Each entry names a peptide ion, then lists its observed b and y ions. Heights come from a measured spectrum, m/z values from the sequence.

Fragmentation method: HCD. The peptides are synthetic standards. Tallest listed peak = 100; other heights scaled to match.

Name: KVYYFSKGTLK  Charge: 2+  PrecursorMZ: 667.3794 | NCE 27
-----
147.11, 16 y1
228.17, 21 b2
260.20, 8 y2
391.23, 6 b3
418.27, 11 y4
546.36, 4 y5
553.80, 21 y9 2+
554.30, 21 b4
594.33, 4 b10 2+
603.33, 20 y10 2+
633.39, 16 y6
701.37, 5 b5
780.46, 32 y7
916.49, 4 b7
943.52, 41 y8
1074.56, 5 b9
1106.59, 100 y9
1187.65, 11 b10
1205.66, 30 y10
-----

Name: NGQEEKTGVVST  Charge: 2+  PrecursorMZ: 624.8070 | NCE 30
-----
120.07, 30 y1
172.07, 9 b2
207.10, 100 y2
300.13, 31 b3
306.17, 10 y3
422.69, 4 b8 2+
429.17, 11 b4
472.23, 11 b9 2+
521.76, 5 b10 2+
558.22, 13 b5
565.28, 4 b11 2+
686.31, 4 b6
691.40, 7 y7
787.36, 10 b7
820.44, 15 y8
844.38, 21 b8
943.45, 85 b9
949.48, 30 y9
1042.52, 41 b10
1077.54, 4 y10
1129.55, 3 b11
-----

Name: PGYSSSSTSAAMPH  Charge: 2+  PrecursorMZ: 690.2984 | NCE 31
-----
155.08, 6 b2
156.08, 33 y1
253.13, 100 y2
318.14, 6 b3
384.17, 6 y3
405.18, 5 b4
455.21, 3 y4
526.24, 3 y5
613.28, 5 y6
714.32, 4 y7
801.36, 5 y8
888.39, 7 y9
925.39, 2 b10
975.42, 7 y10
996.43, 14 b11
1062.45, 6 y11
1127.47, 12 b12
-----

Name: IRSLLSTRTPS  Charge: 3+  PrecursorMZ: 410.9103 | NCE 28
-----
106.05, 2 y1
203.10, 8 y2
235.66, 2 b4 2+
270.19, 3 b2
292.20, 1 b5 2+
304.15, 2 y3
324.67, 4 y6 2+
335.72, 4 b6 2+
357.22, 12 b3
460.25, 10 y4
464.29, 7 b8 2+
470.31, 100 b4
514.81, 9 b9 2+
559.32, 4 y10 2+
561.30, 26 y5
583.39, 20 b5
648.33, 74 y6
670.42, 2 b6
761.42, 3 y7
-----

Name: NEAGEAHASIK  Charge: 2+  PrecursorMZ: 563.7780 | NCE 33
-----
147.11, 18 y1
244.09, 84 b2
260.20, 8 y2
313.68, 2 y6 2+
315.13, 25 b3
347.23, 11 y3
372.15, 3 b4
378.21, 2 y7 2+
406.72, 7 y8 2+
418.27, 18 y4
442.24, 21 y9 2+
501.19, 2 b5
506.76, 7 y10 2+
626.36, 28 y6
709.29, 3 b7
755.40, 11 y7
780.33, 3 b8
812.43, 79 y8
867.36, 3 b9
883.46, 100 y9
980.44, 1 b10
1012.51, 5 y10
-----

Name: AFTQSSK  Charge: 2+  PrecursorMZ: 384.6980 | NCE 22
-----
147.11, 3 y1
219.11, 22 b2
234.14, 2 y2
275.65, 3 y5 2+
320.16, 2 b3
321.18, 7 y3
349.18, 10 y6 2+
449.24, 8 y4
550.28, 100 y5
697.35, 12 y6
-----

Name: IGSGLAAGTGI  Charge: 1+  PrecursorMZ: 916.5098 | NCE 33
-----
132.10, 13 y1
189.12, 13 y2
258.14, 20 b3
290.17, 26 y3
315.17, 72 b4
347.19, 19 y4
418.23, 48 y5
428.25, 39 b5
489.27, 76 y6
499.29, 87 b6
570.32, 100 b7
627.35, 24 b8
728.39, 35 b9
785.42, 30 b10
803.43, 26 y10
-----

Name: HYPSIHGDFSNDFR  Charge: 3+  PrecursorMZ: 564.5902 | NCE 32
-----
175.12, 10 y1
301.13, 99 b2
322.19, 100 y2
368.18, 11 b6 2+
396.69, 4 b7 2+
437.21, 2 y3
454.21, 12 b8 2+
485.21, 4 b4
527.74, 3 b9 2+
547.74, 40 y9 2+
551.26, 4 y4
598.30, 22 b5
604.28, 5 y10 2+
638.29, 11 y5
647.79, 6 y11 2+
685.79, 7 b12 2+
696.32, 45 y12 2+
777.85, 11 y13 2+
785.36, 22 y6
900.38, 10 y7
957.41, 50 y8
1094.46, 13 y9
1207.55, 1 y10
1294.58, 2 y11
-----

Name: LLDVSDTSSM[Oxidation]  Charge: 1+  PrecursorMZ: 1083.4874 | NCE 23
-----
166.05, 4 y1
227.18, 2 b2
253.09, 15 y2
340.12, 13 y3
342.20, 14 b3
441.16, 33 y4
441.27, 17 b4
528.30, 16 b5
556.19, 37 y5
643.22, 100 y6
643.33, 35 b6
742.29, 26 y7
744.38, 97 b7
831.41, 61 b8
857.32, 38 y8
918.44, 37 b9
970.40, 3 y9
-----

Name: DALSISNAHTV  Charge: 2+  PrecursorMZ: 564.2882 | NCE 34
-----
110.07, 22 immonium H
118.09, 3 y1
187.07, 100 b2
219.13, 6 y2
300.16, 40 b3
356.19, 47 y3
371.20, 3 y7 2+
387.19, 22 b4
427.23, 11 y4
455.22, 3 b9 2+
471.26, 1 y9 2+
541.27, 10 y5
628.30, 51 y6
741.39, 22 y7
828.42, 48 y8
941.51, 5 y9
-----

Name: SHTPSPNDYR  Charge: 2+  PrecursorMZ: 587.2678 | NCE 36
-----
175.12, 7 y1
225.10, 100 b2
326.15, 30 b3
332.66, 2 y5 2+
338.18, 62 y2
664.30, 10 y5
751.34, 6 y6
848.39, 86 y7
949.44, 24 y8
-----

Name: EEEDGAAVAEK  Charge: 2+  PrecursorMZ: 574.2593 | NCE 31
-----
147.11, 24 y1
259.09, 31 b2
276.16, 24 y2
347.19, 100 y3
445.22, 8 y9 2+
446.26, 52 y4
517.30, 85 y5
588.34, 30 y6
645.36, 78 y7
760.38, 86 y8
889.43, 81 y9
-----